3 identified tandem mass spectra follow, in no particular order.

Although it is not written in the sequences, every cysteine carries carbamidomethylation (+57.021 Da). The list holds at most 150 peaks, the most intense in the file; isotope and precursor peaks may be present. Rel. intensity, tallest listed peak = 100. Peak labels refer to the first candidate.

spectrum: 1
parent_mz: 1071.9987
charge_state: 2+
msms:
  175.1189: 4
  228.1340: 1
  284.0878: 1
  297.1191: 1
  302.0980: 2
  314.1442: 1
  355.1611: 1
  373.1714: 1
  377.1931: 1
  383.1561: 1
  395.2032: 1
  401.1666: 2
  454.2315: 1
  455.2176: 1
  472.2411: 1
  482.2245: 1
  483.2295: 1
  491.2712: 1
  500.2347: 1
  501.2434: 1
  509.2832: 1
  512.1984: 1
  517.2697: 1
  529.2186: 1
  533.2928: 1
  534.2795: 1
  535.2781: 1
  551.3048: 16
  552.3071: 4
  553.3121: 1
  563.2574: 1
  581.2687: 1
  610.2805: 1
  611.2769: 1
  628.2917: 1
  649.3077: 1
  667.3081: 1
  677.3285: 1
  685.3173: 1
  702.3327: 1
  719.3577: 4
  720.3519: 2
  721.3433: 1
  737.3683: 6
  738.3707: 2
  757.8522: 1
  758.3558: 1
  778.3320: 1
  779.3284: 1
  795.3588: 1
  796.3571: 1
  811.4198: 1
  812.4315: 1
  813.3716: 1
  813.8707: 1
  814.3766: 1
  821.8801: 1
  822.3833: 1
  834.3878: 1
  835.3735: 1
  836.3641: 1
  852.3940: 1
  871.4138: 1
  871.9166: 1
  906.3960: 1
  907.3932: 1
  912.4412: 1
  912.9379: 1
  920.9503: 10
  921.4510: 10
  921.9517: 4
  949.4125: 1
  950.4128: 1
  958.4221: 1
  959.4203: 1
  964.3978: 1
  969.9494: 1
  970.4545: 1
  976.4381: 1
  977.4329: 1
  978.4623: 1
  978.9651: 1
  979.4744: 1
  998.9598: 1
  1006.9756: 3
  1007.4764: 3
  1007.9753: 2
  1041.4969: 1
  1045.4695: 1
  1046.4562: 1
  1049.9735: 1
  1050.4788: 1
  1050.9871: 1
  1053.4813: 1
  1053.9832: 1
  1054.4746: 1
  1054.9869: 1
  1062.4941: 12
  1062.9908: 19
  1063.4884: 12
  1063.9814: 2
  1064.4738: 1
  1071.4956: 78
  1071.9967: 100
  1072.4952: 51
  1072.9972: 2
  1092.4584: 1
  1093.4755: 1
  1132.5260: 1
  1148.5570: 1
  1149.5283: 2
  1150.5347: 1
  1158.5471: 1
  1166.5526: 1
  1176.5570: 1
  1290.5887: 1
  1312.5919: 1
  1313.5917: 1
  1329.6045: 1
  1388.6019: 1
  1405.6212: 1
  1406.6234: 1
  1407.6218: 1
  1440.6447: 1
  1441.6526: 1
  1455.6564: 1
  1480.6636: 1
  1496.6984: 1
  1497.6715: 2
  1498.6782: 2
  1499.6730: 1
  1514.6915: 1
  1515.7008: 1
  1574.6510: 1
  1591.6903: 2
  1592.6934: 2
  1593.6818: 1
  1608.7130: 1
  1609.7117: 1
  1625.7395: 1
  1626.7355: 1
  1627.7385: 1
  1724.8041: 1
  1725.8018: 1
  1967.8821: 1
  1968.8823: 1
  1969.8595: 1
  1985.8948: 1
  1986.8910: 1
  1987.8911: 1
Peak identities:
m/z 175.12: y1
m/z 551.30: y4
m/z 737.37: y6
m/z 852.39: y7
m/z 1166.55: y10
m/z 1329.60: y11
m/z 1514.69: y13
m/z 757.85: y13²⁺
m/z 821.88: y14²⁺
m/z 871.41: y15²⁺
m/z 920.95: y16²⁺
m/z 978.46: y17²⁺
m/z 1006.98: y18²⁺
m/z 302.10: b3
m/z 401.17: b4
m/z 500.23: b5
m/z 628.29: b6
m/z 685.32: b7
m/z 813.37: b8
m/z 976.44: b9
m/z 1176.56: b11
m/z 1290.59: b12
m/z 1405.62: b13
m/z 1591.69: b15
m/z 1967.88: b18
m/z 533.29: y4-H2O
m/z 534.28: y4-NH3
m/z 649.31: y5-NH3
m/z 719.36: y6-H2O
m/z 834.39: y7-H2O
m/z 835.37: y7-NH3
m/z 949.41: y8-NH3
m/z 1149.53: y10-NH3
m/z 1312.59: y11-NH3
m/z 1440.64: y12-NH3
m/z 1496.70: y13-H2O
m/z 1497.67: y13-NH3
m/z 1625.74: y14-NH3
m/z 1724.80: y15-NH3
m/z 912.44: y16-NH3²⁺
m/z 969.95: y17-NH3²⁺
m/z 284.09: b3-H2O
m/z 383.16: b4-H2O
m/z 482.22: b5-H2O
m/z 610.28: b6-H2O
m/z 667.31: b7-H2O
m/z 795.36: b8-H2O
m/z 958.42: b9-H2O
m/z 1045.47: b10-H2O
m/z 1158.55: b11-H2O
m/z 1388.60: b13-NH3
m/z 1574.65: b15-NH3
m/z 373.17: a4
m/z 472.24: a5
m/z 1148.56: a11
m/z 1062.49: prec-H2O²⁺
m/z 1062.99: prec-NH3²⁺
m/z 1071.50: prec²⁺
m/z 228.13: internal VQ
m/z 314.14: internal QGQ
m/z 377.19: internal GYR
m/z 483.23: b5-H2O 13C
m/z 535.28: y4-NH3 13C
m/z 552.31: y4 13C
m/z 553.31: y4 13C2
m/z 738.37: y6 13C
m/z 758.36: y13²⁺ 13C
m/z 796.36: b8-H2O 13C
m/z 814.38: b8 13C
m/z 822.38: y14²⁺ 13C
m/z 871.92: y15²⁺ 13C
m/z 912.94: y16-NH3²⁺ 13C
m/z 921.45: y16²⁺ 13C
m/z 921.95: y16²⁺ 13C2
m/z 950.41: y8-NH3 13C
m/z 959.42: b9-H2O 13C
m/z 970.45: y17-NH3²⁺ 13C
m/z 977.43: b9 13C
m/z 978.97: y17²⁺ 13C
m/z 979.47: y17²⁺ 13C2
m/z 1007.48: y18²⁺ 13C
m/z 1007.98: y18²⁺ 13C2
m/z 1063.49: prec-NH3²⁺ 13C
m/z 1063.98: prec-NH3²⁺ 13C2
m/z 1064.47: prec-NH3²⁺ 13C3
m/z 1072.00: prec²⁺ 13C
m/z 1072.50: prec²⁺ 13C2
m/z 1073.00: prec²⁺ 13C3
m/z 1150.53: y10-NH3 13C
m/z 1313.59: y11-NH3 13C
m/z 1406.62: b13 13C
m/z 1407.62: b13 13C2
m/z 1441.65: y12-NH3 13C
m/z 1498.68: y13-NH3 13C
m/z 1499.67: y13-NH3 13C2
m/z 1515.70: y13 13C
m/z 1592.69: b15 13C
m/z 1626.74: y14-NH3 13C
m/z 1627.74: y14-NH3 13C2
m/z 1725.80: y15-NH3 13C
m/z 1968.88: b18 13C
Putative IDs:
  EGDVVQGQYSLNDADGYRR selected as M+1, probability 99%
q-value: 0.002 | Protein match: RE04513p (Ccp84Ag, Q8MRD2) | Protein's organism: Drosophila melanogaster | Observed mass: 2141.983 Da (M+1 peak) | Order not fixed by the main ion series: S10-L11, A14-D15, G16-R18

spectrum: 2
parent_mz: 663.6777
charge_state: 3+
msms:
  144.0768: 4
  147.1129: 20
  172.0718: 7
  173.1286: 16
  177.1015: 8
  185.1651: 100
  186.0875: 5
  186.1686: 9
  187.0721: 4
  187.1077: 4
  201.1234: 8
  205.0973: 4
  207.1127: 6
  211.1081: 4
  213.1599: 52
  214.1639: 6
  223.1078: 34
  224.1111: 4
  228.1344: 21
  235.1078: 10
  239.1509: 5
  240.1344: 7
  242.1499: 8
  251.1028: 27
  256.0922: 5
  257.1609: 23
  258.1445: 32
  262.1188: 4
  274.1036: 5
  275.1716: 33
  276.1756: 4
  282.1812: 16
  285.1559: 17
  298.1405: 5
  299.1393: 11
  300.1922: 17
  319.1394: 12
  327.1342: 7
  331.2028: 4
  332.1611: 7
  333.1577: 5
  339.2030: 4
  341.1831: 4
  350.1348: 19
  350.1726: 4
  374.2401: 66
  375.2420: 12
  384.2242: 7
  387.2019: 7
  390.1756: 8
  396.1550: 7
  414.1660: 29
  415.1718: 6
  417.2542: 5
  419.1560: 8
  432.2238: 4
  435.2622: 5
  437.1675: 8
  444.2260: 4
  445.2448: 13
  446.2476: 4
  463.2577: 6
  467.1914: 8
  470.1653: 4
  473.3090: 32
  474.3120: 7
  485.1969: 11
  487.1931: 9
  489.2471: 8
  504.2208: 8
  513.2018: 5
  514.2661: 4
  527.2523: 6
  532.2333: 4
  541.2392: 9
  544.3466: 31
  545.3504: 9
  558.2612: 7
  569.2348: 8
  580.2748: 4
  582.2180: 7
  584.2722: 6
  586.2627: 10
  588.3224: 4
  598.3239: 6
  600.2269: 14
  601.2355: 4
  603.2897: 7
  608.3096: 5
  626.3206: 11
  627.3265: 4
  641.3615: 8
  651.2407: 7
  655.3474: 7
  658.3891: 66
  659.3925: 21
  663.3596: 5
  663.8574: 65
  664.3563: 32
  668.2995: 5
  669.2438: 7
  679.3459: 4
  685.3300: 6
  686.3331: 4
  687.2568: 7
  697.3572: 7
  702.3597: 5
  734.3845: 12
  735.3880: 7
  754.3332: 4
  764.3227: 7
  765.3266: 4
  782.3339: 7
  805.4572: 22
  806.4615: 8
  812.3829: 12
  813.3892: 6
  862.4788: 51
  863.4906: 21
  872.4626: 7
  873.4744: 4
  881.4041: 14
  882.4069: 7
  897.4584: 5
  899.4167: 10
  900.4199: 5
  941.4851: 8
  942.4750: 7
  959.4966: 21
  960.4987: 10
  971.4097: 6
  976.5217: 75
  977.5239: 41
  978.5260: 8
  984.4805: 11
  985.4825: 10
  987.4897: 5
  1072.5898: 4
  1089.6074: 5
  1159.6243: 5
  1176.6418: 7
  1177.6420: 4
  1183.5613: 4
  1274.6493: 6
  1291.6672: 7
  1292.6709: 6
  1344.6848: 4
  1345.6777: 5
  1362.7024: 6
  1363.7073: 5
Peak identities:
m/z 147.11: y1
m/z 275.17: y2
m/z 374.24: y3
m/z 473.31: y4
m/z 544.35: y5
m/z 658.39: y6
m/z 805.46: y7
m/z 862.48: y8
m/z 976.52: y9
m/z 1089.61: y10
m/z 1176.64: y11
m/z 1291.67: y12
m/z 1362.70: y13
m/z 213.16: b2
m/z 300.19: b3
m/z 463.26: b4
m/z 626.32: b5
m/z 697.36: b6
m/z 812.38: b7
m/z 899.42: b8
m/z 1183.56: b11
m/z 257.16: y2-H2O
m/z 258.14: y2-NH3
m/z 641.36: y6-NH3
m/z 959.50: y9-NH3
m/z 1072.59: y10-NH3
m/z 1274.65: y12-NH3
m/z 1344.68: y13-H2O
m/z 1345.68: y13-NH3
m/z 282.18: b3-H2O
m/z 445.24: b4-H2O
m/z 608.31: b5-H2O
m/z 679.35: b6-H2O
m/z 881.40: b8-H2O
m/z 185.17: a2
m/z 435.26: a4
m/z 598.32: a5
m/z 144.08: internal NG-CO
m/z 172.07: internal NG
m/z 173.13: internal SI-CO
m/z 177.10: internal GF-CO
m/z 186.09: internal NA
m/z 187.07: internal AD
m/z 187.11: internal VS
m/z 201.12: internal SI
m/z 205.10: internal GF
m/z 207.11: internal YA-CO
m/z 223.11: internal SY-CO
m/z 228.13: internal IN
m/z 235.11: internal YA
m/z 251.10: internal SY
m/z 256.09: internal ADS-H2O
m/z 262.12: internal FN
m/z 274.10: internal ADS
m/z 285.16: internal ING
m/z 299.14: internal YY-CO
m/z 319.14: internal NGF
m/z 327.13: internal YY
m/z 332.16: internal VSY-H2O
m/z 333.16: internal FNA
m/z 350.13: internal YAD
m/z 350.17: internal VSY
m/z 384.22: internal NAVV
m/z 390.18: internal GFNA
m/z 396.16: internal SYY-H2O
m/z 414.17: internal SYY
m/z 432.22: internal INGF
m/z 437.17: internal YADS
m/z 513.20: internal YYAD
m/z 186.17: a2 13C
m/z 214.16: b2 13C
m/z 224.11: internal SY-CO 13C
m/z 276.18: y2 13C
m/z 375.24: y3 13C
m/z 415.17: internal SYY 13C
m/z 446.25: b4-H2O 13C
m/z 474.31: y4 13C
m/z 545.35: y5 13C
m/z 627.33: b5 13C
m/z 659.39: y6 13C
m/z 806.46: y7 13C
m/z 813.39: b7 13C
m/z 882.41: b8-H2O 13C
m/z 900.42: b8 13C
m/z 960.50: y9-NH3 13C
m/z 977.52: y9 13C
m/z 978.53: y9 13C2
m/z 1177.64: y11 13C
m/z 1292.67: y12 13C
m/z 1363.71: y13 13C
Putative IDs:
  IVSYYADSINGFNAVVQK selected as M+1, probability 99%
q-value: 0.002 | Protein match: Cuticular protein 64Ad (Cpr64Ad, Q9VZF9) | Protein's organism: Drosophila melanogaster | Observed mass: 1988.011 Da (M+1 peak) | Order not fixed by the main ion series: I1-V2

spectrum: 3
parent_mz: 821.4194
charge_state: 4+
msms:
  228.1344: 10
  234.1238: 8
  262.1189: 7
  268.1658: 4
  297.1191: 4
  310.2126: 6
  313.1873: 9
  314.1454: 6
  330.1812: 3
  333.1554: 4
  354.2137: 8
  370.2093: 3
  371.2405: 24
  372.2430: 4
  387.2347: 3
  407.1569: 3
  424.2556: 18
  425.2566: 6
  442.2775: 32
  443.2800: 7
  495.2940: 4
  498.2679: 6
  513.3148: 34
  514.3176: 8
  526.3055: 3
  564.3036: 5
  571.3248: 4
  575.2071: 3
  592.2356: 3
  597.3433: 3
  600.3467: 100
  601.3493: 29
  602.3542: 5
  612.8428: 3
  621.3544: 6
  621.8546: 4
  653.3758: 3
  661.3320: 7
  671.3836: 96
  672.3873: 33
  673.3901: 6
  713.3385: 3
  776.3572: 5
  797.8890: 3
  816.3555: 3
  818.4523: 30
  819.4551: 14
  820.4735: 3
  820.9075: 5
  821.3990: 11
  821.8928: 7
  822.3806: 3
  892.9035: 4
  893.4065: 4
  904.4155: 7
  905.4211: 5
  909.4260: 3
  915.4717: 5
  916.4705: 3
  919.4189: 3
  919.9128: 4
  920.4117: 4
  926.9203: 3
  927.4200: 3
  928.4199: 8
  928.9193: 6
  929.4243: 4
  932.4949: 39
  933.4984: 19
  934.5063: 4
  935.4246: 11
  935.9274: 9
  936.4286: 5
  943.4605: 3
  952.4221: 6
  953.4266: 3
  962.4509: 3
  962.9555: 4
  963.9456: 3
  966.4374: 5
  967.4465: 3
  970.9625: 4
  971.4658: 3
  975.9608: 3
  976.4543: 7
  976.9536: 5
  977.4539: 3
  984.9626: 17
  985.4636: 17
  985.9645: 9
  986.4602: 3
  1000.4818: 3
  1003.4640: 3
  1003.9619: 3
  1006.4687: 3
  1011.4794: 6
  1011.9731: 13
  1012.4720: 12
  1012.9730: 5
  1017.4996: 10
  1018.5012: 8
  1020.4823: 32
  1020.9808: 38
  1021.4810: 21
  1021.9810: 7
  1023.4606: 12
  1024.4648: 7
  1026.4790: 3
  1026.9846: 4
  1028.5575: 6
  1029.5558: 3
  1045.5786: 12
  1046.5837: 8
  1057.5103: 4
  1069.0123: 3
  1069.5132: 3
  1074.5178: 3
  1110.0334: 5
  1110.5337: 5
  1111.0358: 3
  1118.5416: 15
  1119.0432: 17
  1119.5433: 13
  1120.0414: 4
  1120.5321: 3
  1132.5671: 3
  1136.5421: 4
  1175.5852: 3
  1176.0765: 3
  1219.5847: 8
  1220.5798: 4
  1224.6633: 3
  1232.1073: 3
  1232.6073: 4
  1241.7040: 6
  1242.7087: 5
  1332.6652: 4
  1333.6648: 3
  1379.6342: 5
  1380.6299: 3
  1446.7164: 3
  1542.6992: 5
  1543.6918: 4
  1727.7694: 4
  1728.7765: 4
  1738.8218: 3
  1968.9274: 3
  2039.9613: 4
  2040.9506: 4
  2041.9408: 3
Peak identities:
m/z 371.24: y3
m/z 442.28: y4
m/z 513.31: y5
m/z 600.35: y6
m/z 671.38: y7
m/z 818.45: y8
m/z 932.49: y9
m/z 1045.58: y10
m/z 1241.70: y12
m/z 621.35: y12²⁺
m/z 313.19: b3
m/z 370.21: b4
m/z 498.27: b5
m/z 661.33: b6
m/z 776.36: b7
m/z 904.42: b8
m/z 1017.50: b9
m/z 1074.52: b10
m/z 935.42: b19²⁺
m/z 1968.93: b20
m/z 984.96: b20²⁺
m/z 2039.96: b21
m/z 1020.48: b21²⁺
m/z 1069.01: b22²⁺
m/z 1118.54: b23²⁺
m/z 1232.11: b25²⁺
m/z 354.21: y3-NH3
m/z 653.38: y7-H2O
m/z 915.47: y9-NH3
m/z 1028.56: y10-NH3
m/z 1224.66: y12-NH3
m/z 612.84: y12-NH3²⁺
m/z 1000.48: b9-NH3
m/z 926.92: b19-NH3²⁺
m/z 975.96: b20-H2O²⁺
m/z 976.45: b20-NH3²⁺
m/z 1011.48: b21-H2O²⁺
m/z 1011.97: b21-NH3²⁺
m/z 1110.03: b23-NH3²⁺
m/z 1446.72: b30-H2O²⁺
m/z 228.13: internal LN
m/z 234.12: internal NF-CO
m/z 262.12: internal NF
m/z 268.17: internal VAP
m/z 310.21: internal PVL
m/z 314.15: internal QGQ
m/z 333.16: internal NFA
m/z 407.16: internal QYD
m/z 424.26: internal PVLN
m/z 571.32: internal PVLNF
m/z 372.24: y3 13C
m/z 425.26: internal PVLN 13C
m/z 443.28: y4 13C
m/z 514.32: y5 13C
m/z 601.35: y6 13C
m/z 602.35: y6 13C2
m/z 621.85: y12²⁺ 13C
m/z 672.39: y7 13C
m/z 673.39: y7 13C2
m/z 819.46: y8 13C
m/z 905.42: b8 13C
m/z 916.47: y9-NH3 13C
m/z 927.42: b19-NH3²⁺ 13C
m/z 933.50: y9 13C
m/z 934.51: y9 13C2
m/z 935.93: b19²⁺ 13C
m/z 936.43: b19²⁺ 13C2
m/z 976.95: b20-NH3²⁺ 13C
m/z 977.45: b20-NH3²⁺ 13C2
m/z 985.46: b20²⁺ 13C
m/z 985.96: b20²⁺ 13C2
m/z 986.46: b20²⁺ 13C3
m/z 1012.47: b21-NH3²⁺ 13C
m/z 1012.97: b21-NH3²⁺ 13C2
m/z 1018.50: b9 13C
m/z 1020.98: b21²⁺ 13C
m/z 1021.48: b21²⁺ 13C2
m/z 1021.98: b21²⁺ 13C3
m/z 1029.56: y10-NH3 13C
m/z 1046.58: y10 13C
m/z 1069.51: b22²⁺ 13C
m/z 1110.53: b23-NH3²⁺ 13C
m/z 1111.04: b23-NH3²⁺ 13C2
m/z 1119.04: b23²⁺ 13C
m/z 1119.54: b23²⁺ 13C2
m/z 1120.04: b23²⁺ 13C3
m/z 1232.61: b25²⁺ 13C
m/z 1242.71: y12 13C
m/z 2040.95: b21 13C
m/z 2041.94: b21 13C2
Putative IDs:
  AIQGQYDQLGGSSQAHNGGVAPVLNFASAAPVR selected as M+2, probability 99%
Protein match: RE40518p (TwdlM, Q9VBE2) | Protein's organism: Drosophila melanogaster | Observed mass: 3281.648 Da (M+2 peak) | Order not fixed by the main ion series: A1-Q3, G11-G19, P31-R33

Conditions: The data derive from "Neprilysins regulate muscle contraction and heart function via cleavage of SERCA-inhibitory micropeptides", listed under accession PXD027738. Sample from Drosophila melanogaster. Conditions of this sample: material: third instar larvae; genotype: mef2-Gal4 > UAS-Nep4A::roGFP (muscle overexpression of GFP-tagged Nep4); treatment: bait: Nep4A::roGFP; extract: anti-GFP pull-down, on-bead tryptic digest. The digestion used trypsin. The spectra were recorded on Q Exactive.